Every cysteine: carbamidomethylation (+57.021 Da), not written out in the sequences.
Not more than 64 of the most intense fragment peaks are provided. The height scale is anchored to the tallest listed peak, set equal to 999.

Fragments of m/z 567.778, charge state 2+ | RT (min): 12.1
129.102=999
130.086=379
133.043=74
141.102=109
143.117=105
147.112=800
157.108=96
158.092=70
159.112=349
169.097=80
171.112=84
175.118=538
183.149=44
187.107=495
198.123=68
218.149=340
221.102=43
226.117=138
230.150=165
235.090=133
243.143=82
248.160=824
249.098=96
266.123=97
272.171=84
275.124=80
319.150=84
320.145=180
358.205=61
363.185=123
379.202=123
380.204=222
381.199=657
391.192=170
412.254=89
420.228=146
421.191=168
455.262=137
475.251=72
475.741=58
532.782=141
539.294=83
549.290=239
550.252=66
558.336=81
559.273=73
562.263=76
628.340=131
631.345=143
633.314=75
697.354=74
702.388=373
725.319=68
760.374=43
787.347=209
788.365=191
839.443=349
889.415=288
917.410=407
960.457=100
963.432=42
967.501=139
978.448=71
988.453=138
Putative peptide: RPLSSSCEAK [almost certain, 99%]
Calculated mass: 1133.5499 Da | Explained intensity: 33% | Bond coverage: 5 of 9 | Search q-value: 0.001 | Taxon: Mus musculus | Neutral mass: 1133.541 Da
Interpreted peaks: 129.102 y1-H2O | 130.086 y1-NH3 | 133.043 Imm-C(cam) | 147.112 y1 | 218.149 y2 | 559.273 parent-NH3^2 | 628.340 b6 | 760.374 a7 | 788.365 b7 | 889.415 a8 | 917.410 b8 | 960.457 a9 | 978.448 y9 | 988.453 b9

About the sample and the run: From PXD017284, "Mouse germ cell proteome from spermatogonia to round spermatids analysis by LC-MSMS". Sample species: Mus musculus. Experimental condition: material: male germ cells; fraction: fraction 1. Protease used: trypsin. The spectra come from Q Exactive HF, and fragmentation was by HCD.